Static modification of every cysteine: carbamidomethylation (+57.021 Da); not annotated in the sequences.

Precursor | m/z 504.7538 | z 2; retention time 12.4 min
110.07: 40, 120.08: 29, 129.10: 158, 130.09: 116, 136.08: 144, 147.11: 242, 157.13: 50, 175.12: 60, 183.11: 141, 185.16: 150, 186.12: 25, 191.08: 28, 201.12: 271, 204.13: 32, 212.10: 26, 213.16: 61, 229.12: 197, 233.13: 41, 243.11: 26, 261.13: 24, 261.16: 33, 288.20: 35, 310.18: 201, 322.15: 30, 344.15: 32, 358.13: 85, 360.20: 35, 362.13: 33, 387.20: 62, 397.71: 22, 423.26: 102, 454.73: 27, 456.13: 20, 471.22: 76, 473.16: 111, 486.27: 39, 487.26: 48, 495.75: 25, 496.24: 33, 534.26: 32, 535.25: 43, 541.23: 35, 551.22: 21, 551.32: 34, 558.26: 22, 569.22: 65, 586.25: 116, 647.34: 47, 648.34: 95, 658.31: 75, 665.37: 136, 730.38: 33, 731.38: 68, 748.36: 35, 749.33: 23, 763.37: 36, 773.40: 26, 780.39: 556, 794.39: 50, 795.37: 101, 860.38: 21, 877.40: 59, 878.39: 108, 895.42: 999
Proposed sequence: LN(deam)DNQLYK
Estimated confidence: 99%
PTMs: deamidation on N2 | Molecular formula: C44H69N11O16 | Theoretical neutral mass: 1007.4924 Da | Intensity explained: 69% | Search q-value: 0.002 | From protein: Microsomal triglyceride transfer protein (A0A089GR61) | Protein's organism: Scophthalmus maximus | Neutral mass: 1007.493 Da
Labelled peaks:
895.42 y7
780.39 y6
201.12 a2
147.11 y1
310.18 y2
229.12 b2
129.10 y1-H2O
136.08 immonium Y
665.37 y5
130.09 y1-NH3
586.25 b5
473.16 int. N(deam)DNQ
878.39 y7-NH3
423.26 y3
648.34 y5-NH3
358.13 int. DNQ
471.22 int. DNQL
569.22 b5-NH3
877.40 y7-H2O
551.32 y4
496.24 p-NH3++
344.15 b3
243.11 int. NQ
495.75 p-H2O++

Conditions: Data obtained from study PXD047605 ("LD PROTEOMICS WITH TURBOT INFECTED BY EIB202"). organism=Scophthalmus maximus. The sample: material: liver lipid droplets; time: 48 hours post-injection; treatment: PBS injection (control). The protein sample was treated with trypsin for digestion. These are HCD spectra acquired on Q Exactive HF.